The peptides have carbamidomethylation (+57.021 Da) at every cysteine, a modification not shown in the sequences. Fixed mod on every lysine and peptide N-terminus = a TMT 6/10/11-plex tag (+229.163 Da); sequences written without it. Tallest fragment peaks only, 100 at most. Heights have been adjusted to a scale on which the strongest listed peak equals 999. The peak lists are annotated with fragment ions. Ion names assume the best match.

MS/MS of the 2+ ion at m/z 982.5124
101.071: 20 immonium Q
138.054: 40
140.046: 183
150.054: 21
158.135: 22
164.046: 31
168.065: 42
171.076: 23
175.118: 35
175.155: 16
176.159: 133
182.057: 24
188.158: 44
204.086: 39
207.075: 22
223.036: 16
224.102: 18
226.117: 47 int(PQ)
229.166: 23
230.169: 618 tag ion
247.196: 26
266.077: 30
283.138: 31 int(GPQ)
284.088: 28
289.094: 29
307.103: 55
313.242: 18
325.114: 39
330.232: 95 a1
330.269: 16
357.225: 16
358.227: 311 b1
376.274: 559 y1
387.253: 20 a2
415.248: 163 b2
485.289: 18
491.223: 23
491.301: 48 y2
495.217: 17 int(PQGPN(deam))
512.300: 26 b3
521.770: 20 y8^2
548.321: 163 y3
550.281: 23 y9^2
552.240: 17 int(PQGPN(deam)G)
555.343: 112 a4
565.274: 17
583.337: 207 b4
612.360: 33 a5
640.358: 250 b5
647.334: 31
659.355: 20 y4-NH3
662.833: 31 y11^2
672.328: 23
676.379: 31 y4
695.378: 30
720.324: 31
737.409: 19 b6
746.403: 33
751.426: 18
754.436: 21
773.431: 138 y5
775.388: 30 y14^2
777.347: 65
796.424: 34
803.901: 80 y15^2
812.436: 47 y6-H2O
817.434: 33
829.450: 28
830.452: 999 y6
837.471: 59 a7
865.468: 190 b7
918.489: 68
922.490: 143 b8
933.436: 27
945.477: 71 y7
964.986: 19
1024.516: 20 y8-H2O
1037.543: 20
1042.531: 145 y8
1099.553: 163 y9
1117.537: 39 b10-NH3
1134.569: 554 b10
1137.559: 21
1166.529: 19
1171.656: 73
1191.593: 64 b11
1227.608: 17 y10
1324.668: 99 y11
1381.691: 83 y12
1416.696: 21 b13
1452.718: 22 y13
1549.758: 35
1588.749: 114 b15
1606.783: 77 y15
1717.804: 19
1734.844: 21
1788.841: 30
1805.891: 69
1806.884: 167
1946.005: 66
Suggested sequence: QGPAGPQGPN(deam)GPQGDK
Match confidence: 0.99
Modifications: deamidation on N10
Molecular formula: C78[13C]8H136N22[15N]2O28
Monoisotopic mass: 1963.0165 Da
Explained intensity: 75%
Protein: Uncharacterized protein (NEMVEDRAFT_v1g204742, A7S046)
Organism: Nematostella vectensis
Precursor neutral mass: 1963.010 Da

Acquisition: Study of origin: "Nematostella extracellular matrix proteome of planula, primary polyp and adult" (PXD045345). organism=Nematostella vectensis. Cleaved with trypsin. Note that the instrument was Q Exactive.